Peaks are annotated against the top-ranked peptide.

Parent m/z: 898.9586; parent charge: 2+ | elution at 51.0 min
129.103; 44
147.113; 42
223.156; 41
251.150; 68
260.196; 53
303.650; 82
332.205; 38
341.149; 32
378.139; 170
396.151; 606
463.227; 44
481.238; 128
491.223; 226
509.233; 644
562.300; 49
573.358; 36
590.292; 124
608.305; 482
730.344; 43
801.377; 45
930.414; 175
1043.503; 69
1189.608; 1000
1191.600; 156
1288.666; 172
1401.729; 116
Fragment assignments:
y1: 147.113
y2: 260.196
y5: 573.358
y11: 1189.608
y12: 1288.666
b3: 396.151
b4: 509.233
b5: 608.305
y1-H2O: 129.103
b3-H2O: 378.139
b4-H2O: 491.223
b5-H2O: 590.292
a4: 481.238
int. HL-CO: 223.156
int. HL: 251.150
Candidate peptides: {"EEHLVPGADEFLAELK": "probable"}
PTMs: none | Elemental formula: C81H125N19O27 | Explained intensity: 82% | Backbone bonds with an ion: 6 of 15 | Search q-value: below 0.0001 | From protein: NagD protein (RAM_43675, A0A9R0P6E5) | Position in protein: 19-34 | Taxon: Amycolatopsis mediterranei | Observed mass: 1795.903 Da

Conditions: This sample is of Amycolatopsis mediterranei S699 origin. Experimental condition: material: cells. The peptides result from digestion with trypsin. Acquired on Q Exactive.